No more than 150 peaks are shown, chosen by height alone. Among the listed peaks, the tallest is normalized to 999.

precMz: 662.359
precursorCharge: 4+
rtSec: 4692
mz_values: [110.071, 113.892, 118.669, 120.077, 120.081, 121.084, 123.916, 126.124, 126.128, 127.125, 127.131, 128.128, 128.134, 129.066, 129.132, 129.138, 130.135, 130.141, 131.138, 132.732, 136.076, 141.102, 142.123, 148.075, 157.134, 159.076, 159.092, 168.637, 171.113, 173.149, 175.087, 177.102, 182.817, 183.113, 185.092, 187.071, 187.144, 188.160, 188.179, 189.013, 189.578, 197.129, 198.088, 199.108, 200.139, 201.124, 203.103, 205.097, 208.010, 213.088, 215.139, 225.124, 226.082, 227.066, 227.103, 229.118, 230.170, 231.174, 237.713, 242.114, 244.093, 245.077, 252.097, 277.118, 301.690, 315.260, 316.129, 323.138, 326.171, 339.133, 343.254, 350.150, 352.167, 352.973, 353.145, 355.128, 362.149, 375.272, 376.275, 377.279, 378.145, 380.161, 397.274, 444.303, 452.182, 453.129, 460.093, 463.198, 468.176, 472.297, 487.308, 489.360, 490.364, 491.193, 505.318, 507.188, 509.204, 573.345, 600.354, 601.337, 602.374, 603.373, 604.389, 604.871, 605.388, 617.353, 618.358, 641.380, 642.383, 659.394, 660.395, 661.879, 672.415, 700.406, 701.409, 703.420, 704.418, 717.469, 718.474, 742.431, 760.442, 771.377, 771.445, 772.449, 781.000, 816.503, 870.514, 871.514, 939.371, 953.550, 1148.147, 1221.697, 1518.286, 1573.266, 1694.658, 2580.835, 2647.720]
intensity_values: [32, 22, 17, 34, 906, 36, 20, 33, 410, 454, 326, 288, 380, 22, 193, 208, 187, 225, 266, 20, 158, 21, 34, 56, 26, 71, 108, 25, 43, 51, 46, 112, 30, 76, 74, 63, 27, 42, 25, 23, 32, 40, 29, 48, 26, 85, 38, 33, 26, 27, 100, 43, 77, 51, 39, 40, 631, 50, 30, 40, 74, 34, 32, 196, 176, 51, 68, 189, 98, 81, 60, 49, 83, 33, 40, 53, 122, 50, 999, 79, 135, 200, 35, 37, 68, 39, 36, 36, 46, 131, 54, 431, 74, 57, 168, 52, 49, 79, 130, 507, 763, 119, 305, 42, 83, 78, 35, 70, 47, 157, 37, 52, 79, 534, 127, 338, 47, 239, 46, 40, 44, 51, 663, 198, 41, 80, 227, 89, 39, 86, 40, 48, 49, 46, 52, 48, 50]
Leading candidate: (+229.16)-LEEVAVTTGEENEDAILDLK(+229.16) 0.99
Chemical formula: C109[13C]8H194N24[15N]2O42
Theoretical neutral mass: 2645.4053 Da
Matched intensity: 52%
Bonds covered: 10 of 19
Observed mass: 2645.407 Da
Explained peaks: 126.124 -> reporter; 126.128 -> reporter; 127.125 -> reporter; 127.131 -> reporter; 128.128 -> reporter; 128.134 -> reporter; 129.132 -> reporter; 129.138 -> reporter; 130.135 -> reporter; 130.141 -> reporter; 131.138 -> reporter; 230.170 -> cleaved tag; 231.174 -> cleaved tag+i; 315.260 -> a1; 343.254 -> b1; 376.275 -> y1; 377.279 -> y1+i; 444.303 -> a2; 472.297 -> b2; 489.360 -> y2; 490.364 -> y2+i; 601.337 -> b3; 604.389 -> y3; 605.388 -> y3+i; 672.415 -> a4; 700.406 -> b4; 701.409 -> b4+i; 717.469 -> y4; 718.474 -> y4+i; 771.445 -> b5; 772.449 -> b5+i; 870.514 -> b6; 871.514 -> b6+i; 953.550 -> b7-18

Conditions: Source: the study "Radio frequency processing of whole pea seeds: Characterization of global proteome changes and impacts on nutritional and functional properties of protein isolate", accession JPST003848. The sample originates from Lathyrus oleraceus subsp. oleraceus. Sample details: material: seed protein isolate. The proteins underwent trypsin digestion. Instrument: Q Exactive; fragmentation: HCD.